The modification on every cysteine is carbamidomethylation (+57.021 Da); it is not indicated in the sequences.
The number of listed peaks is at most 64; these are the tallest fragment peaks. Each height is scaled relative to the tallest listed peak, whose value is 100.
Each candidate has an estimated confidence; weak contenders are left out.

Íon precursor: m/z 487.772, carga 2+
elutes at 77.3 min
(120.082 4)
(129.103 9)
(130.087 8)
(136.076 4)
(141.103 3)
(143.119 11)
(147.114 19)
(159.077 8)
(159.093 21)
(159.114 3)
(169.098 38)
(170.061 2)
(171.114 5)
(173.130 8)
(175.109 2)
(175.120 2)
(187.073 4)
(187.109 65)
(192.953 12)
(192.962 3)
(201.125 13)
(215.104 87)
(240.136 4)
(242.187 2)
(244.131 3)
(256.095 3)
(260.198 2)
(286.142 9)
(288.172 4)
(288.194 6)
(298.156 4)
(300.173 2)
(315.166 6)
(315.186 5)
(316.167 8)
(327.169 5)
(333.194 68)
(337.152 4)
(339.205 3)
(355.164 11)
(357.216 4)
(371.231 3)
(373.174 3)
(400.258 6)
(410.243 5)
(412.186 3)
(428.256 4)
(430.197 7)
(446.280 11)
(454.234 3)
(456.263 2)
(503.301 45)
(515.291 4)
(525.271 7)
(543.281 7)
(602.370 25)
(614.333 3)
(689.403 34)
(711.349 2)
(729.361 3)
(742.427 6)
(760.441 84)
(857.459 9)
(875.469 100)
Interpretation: VDASVGLWK [high]
Modifications: none
Chemical formula: C45H71N11O13
Intensity explained: 78%
From protein: Epithelial membrane protein 1 (EMP1, P54849)
Protein positions: 34-42
Taxon: Homo sapiens
Observed mass: 973.529 Da
Order not shown by the fragments: none
Fragment ions:
y1 147.114
y2 333.194
y3 446.280
y4 503.301
y5 602.370
y6 689.403
y7 760.441
y8 875.469
b2 215.104
b3 286.142
b4 373.174
y1-H2O 129.103
y1-NH3 130.087
y2-H2O 315.186
y2-NH3 316.167
y7-H2O 742.427
y8-H2O 857.459
b4-H2O 355.164
b5-H2O 454.234
a2 187.109
int(GL-CO) 143.119
int(AS) 159.077
int(GL) 171.114
int(DA) 187.073
int(SVG) 244.131
int(LW) 300.173
int(ASVG) 315.166
int(SVGL) 357.216
int(VGLW) 456.263
imm(W) 159.093

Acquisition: The sample analysed here came from Homo sapiens. Sample conditions: material: saliva; clinical group: healthy; fraction: 4. Fragmentation was carried out by HCD.